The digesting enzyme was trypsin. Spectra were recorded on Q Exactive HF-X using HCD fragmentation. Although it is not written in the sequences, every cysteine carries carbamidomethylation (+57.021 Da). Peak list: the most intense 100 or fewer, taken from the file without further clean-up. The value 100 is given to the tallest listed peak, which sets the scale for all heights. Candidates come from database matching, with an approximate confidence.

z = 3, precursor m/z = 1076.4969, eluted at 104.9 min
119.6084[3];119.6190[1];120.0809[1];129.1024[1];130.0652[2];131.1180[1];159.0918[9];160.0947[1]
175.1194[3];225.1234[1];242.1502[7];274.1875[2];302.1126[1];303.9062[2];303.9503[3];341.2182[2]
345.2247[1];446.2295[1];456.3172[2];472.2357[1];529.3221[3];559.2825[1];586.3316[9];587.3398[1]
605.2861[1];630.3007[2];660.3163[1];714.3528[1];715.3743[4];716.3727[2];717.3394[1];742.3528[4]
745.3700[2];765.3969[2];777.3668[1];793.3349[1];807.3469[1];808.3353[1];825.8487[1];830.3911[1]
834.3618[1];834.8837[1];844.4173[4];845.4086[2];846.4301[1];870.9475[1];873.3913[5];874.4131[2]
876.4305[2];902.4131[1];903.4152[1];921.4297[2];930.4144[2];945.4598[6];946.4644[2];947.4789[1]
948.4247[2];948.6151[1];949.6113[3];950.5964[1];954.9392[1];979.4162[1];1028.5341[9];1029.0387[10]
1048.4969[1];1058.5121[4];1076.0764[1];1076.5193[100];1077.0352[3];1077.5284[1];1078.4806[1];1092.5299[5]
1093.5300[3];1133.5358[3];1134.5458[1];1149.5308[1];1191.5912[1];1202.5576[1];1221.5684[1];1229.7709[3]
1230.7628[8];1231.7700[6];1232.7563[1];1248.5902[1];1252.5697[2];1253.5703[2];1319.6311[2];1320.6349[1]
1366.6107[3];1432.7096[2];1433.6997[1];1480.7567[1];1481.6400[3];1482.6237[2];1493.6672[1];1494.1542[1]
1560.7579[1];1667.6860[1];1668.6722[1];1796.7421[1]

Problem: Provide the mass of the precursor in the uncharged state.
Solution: The calculation (m/z − 1.00728) × 3 returns 3226.469 Da.

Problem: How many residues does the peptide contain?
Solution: The peptide is 28 residues long.

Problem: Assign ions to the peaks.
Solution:
* 586.3316 = y6
* 159.0918 = immonium W
* 242.1502 = b2
* 945.4598 = y9
* 1092.5299 = y10
* 715.3743 = y7
* 844.4173 = y8
* 175.1194 = y1
* 1133.5358 = b10
* 1481.6400 = y13
* 1366.6107 = y12
* 1093.5300 = y10+i
* 1319.6311 = b11
* 1252.5697 = y11
* 946.4644 = y9+i
* 341.2182 = b3
* 1432.7096 = b12
* 274.1875 = y2
* 1253.5703 = y11+i
* 745.3700 = b13(2+)
* 716.3727 = y7+i
* 660.3163 = b11(2+)
* 1560.7579 = b14
* 834.3618 = y14(2+)
* 1320.6349 = b11+i
* 120.0809 = immonium F
* 225.1234 = b2-NH3
* 1134.5458 = b10+i
* 587.3398 = y6+i
* 846.4301 = b7
* 160.0947 = immonium W+i
* 1493.6672 = y26(2+)
* 954.9392 = y17(2+)
* 302.1126 = internal-WD
* 345.2247 = y3
* 825.8487 = y14-NH3(2+)

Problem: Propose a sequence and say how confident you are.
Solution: LQVFDKDTGEWLGAWDNCFTEEGPSAVR (0.99)